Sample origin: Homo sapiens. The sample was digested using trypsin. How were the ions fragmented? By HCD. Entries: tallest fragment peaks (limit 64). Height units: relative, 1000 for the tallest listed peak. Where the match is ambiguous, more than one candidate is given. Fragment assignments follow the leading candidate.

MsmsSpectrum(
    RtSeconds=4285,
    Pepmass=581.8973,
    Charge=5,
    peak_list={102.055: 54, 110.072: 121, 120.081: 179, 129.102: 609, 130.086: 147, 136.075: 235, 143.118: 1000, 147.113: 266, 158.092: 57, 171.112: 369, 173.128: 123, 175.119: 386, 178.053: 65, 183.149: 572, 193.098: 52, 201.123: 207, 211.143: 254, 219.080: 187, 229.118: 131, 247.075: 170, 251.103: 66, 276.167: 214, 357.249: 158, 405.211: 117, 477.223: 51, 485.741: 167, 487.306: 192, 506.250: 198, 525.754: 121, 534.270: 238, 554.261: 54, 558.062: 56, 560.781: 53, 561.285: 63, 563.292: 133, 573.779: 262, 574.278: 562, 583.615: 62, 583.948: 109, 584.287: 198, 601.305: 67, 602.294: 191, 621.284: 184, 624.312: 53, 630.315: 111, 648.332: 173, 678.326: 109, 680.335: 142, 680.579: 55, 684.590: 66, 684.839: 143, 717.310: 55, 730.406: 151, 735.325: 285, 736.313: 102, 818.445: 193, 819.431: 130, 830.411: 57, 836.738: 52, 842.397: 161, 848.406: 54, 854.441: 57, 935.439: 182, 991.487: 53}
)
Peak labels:
| m/z | ion |
|---|---|
| 175.119 | y1 +R |
| 276.167 | y2 +T |
| 405.211 | y3 +E |
| 506.250 | y4 +T |
| 621.284 | y5 +D |
| 735.325 | y6 +N |
| 848.406 | y7 +L |
| 935.439 | y8 +S |
| 678.326 | y12++ |
| 842.397 | y23+++ |
| 171.112 | b2 +AV |
| 158.092 | y1-NH3 |
| 717.310 | y6-H2O |
| 830.411 | y7-H2O |
| 143.118 | a2 |
| 102.055 | immonium E |
| 110.072 | immonium H |
Proposed peptide: AVPLNASKQDGPM[Oxidation]PKPHSVSLNDTETR
Confidence: very likely
Other possibilities: n/a
Formula: C122H201N37O43S; Calculated monoisotopic mass: 2904.4400 Da; Matched intensity: 33%; Cleavages seen: 11 of 26; Source protein: Vesicle-associated membrane protein-associated protein A (VAPA, Q9P0L0); Taxon: Homo sapiens; Precursor neutral mass: 2904.450 Da